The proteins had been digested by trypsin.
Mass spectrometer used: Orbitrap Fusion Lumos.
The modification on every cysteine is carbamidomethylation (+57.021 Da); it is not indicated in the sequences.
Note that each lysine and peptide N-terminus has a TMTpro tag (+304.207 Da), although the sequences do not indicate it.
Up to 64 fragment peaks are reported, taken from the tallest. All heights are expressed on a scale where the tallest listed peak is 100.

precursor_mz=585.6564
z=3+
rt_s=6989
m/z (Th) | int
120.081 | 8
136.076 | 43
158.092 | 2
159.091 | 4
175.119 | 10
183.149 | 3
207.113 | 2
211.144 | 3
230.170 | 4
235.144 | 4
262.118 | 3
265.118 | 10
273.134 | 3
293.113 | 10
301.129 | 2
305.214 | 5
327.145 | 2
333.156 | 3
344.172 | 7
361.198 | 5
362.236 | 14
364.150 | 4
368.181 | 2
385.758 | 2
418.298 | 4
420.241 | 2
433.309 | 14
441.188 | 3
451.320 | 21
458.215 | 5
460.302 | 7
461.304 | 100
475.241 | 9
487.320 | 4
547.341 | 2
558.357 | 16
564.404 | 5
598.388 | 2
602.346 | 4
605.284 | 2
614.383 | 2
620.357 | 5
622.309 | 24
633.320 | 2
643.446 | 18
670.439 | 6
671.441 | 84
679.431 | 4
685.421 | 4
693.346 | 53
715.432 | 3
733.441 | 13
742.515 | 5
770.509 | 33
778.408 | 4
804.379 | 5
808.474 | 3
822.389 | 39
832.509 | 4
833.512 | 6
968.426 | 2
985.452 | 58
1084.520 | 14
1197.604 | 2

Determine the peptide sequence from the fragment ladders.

Neutral mass 1753.947 Da (precursor m/z 585.6564, 3+).

The y-ion series, read from the C-terminus, with a start of 19.018 (water plus a proton):
y1 175.119: +156.101 = R
y2 361.198: +186.079 = W
y3 475.241: +114.043 = N
y4 622.309: +147.068 = F
y5 693.346: +71.037 = A
y6 822.389: +129.043 = E
y7 985.452: +163.063 = Y
y8 1084.520: +99.068 = V
y9 1197.604: +113.084 = L/I
From the final y ion to the full peptide (MH+): 557.35 = tentatively P + R, after taking off the terminal +304.21, order unknown

b ladder from the N-terminus, baseline proton = 1.007:
b1 362.236: +361.229 = G with the terminal +304.21
b2 461.304: +99.068 = V
b3 558.357: +97.053 = P
b4 671.441: +113.084 = L/I
b5 770.509: +99.068 = V

The matching peptide is GVPLVYEAFNWR; 1753.948 Da is its calculated mass. Telling L from I takes more than these masses.

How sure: 99%
Peak assignments:
b2 461.304
b4 671.441
y7 985.452
y5 693.346
immonium Y 136.076
y6 822.389
b5 770.509
y4 622.309
a4 643.446
b3 558.357
a2 433.309
b1 362.236
y8 1084.520
int. YE 293.113
y1 175.119
int. YE-CO 265.118
y3 475.241
immonium F 120.081
y2-NH3 344.172
y3-NH3 458.215
y2 361.198
y6-H2O 804.379
cleaved tag 305.214
a5 742.515
immonium W 159.091
int. YEA 364.150
int. PL 211.144
int. PL-CO 183.149
int. AFN 333.156
int. FN 262.118
int. NW-CO 273.134
y1-NH3 158.092
y4-NH3 605.284
y9 1197.604
y7-NH3 968.426
int. NW 301.129
Likely also present: DISLVIEDLK [z=3] - y1 451.320, y2 564.404, b3 620.357, y3 679.431, b4 733.441, y4 808.474, b5 832.509